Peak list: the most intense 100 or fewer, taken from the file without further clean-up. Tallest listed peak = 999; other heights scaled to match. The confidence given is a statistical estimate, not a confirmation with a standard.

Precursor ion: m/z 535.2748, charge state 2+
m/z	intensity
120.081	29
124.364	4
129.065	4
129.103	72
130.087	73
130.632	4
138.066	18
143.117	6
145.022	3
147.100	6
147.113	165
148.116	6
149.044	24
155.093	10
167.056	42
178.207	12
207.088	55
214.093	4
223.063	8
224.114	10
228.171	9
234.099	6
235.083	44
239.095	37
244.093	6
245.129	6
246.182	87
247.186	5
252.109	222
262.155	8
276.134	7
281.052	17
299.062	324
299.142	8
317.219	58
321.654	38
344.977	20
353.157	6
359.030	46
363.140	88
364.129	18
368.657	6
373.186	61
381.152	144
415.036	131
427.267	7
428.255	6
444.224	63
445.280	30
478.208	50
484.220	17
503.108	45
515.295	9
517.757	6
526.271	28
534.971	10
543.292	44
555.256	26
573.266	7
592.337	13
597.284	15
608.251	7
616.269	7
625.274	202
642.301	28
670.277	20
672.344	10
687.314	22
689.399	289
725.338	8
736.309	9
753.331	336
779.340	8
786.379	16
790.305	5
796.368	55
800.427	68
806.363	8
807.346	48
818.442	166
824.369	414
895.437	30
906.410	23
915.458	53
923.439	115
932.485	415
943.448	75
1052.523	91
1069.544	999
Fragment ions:
147.113	y1
246.182	y2
317.219	y3
445.280	y4
689.399	y6
818.442	y7
932.485	y8
252.109	b2
381.152	b3
478.208	b4
625.274	b5
753.331	b6
824.369	b7
923.439	b8
129.103	y1-H2O
130.087	y1-NH3
228.171	y2-H2O
427.267	y4-H2O
428.255	y4-NH3
800.427	y7-H2O
915.458	y8-NH3
234.099	b2-H2O
235.083	b2-NH3
363.140	b3-H2O
364.129	b3-NH3
608.251	b5-NH3
736.309	b6-NH3
368.657	b6-NH3^2
806.363	b7-H2O
807.346	b7-NH3
906.410	b8-NH3
224.114	a2
353.157	a3
725.338	a6
526.271	precursor-H2O^2
1069.544	precursor
244.093	int. NE
245.129	int. PF
276.134	int. FQ
373.186	int. PFQ
444.224	int. PFQA
543.292	int. PFQAV
120.081	imm(F)
148.116	y1 isotope
247.186	y2 isotope
Leading candidate: HNEPFQAVK
Certainty: secure
Formula: C48H72N14O14 | Theoretical neutral mass: 1068.5352 Da | Intensity explained: 77% | Order not shown by the fragments: none

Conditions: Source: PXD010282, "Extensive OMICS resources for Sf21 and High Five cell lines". The study covers Spodoptera frugiperda and Trichoplusia ni. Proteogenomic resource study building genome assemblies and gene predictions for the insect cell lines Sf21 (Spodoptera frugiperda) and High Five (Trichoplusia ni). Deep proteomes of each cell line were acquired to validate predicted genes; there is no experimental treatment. Digestion enzyme: trypsin. The peak lists were processed by MaxQuant, which moves fragments of known charge to their 1+ m/z.